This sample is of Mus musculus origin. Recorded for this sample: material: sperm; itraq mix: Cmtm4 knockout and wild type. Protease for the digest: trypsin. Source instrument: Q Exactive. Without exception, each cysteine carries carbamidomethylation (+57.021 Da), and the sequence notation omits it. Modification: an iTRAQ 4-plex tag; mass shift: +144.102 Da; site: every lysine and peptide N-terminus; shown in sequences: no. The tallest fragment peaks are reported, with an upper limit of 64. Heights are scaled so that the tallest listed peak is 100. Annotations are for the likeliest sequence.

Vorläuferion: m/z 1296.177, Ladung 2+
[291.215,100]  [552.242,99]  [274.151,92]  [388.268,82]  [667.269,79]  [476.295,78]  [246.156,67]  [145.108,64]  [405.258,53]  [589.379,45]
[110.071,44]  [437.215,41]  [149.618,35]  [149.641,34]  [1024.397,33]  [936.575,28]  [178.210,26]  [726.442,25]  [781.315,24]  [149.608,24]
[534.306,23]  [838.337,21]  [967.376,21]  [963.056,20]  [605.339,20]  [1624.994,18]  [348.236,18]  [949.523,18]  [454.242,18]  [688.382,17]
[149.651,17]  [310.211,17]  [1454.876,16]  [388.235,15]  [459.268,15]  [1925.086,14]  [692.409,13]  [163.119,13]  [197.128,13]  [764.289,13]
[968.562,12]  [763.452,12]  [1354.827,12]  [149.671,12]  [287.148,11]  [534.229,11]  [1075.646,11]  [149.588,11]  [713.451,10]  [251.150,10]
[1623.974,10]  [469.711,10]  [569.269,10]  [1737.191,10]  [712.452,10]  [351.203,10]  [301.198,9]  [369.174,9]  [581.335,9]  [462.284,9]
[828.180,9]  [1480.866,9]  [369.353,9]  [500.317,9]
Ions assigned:
y1 +K	291.215
y2 +N	405.258
y3 +A	476.295
y4 +L	589.379
y5 +H	726.442
y7 +PL	936.575
y13	1623.974
b1 +E	274.151
b2 +Y	437.215
b3 +D	552.242
b4 +D	667.269
b5 +N	781.315
b6 +G	838.337
b7 +E	967.376
b8 +G	1024.397
y2-NH3	388.235
y3-NH3	459.268
y8-NH3	1075.646
b3-H2O	534.229
b5-NH3	764.289
a1	246.156
internal-LH	251.150
immonium H	110.071
tag ion	145.108
Best match: EYDDNGEGITIFRPLHLANK isolated at M+1
Reliability: possible
Close rivals: EYDDNGEGITIFR[+0.9840]PLHLANK, unlikely
Deamidation and a 13C precursor both add about 1 Da.
Protein match: Protein disulfide-isomerase A3 (Pdia3, P27773); Location: 195-214; Protein's organism: Mus musculus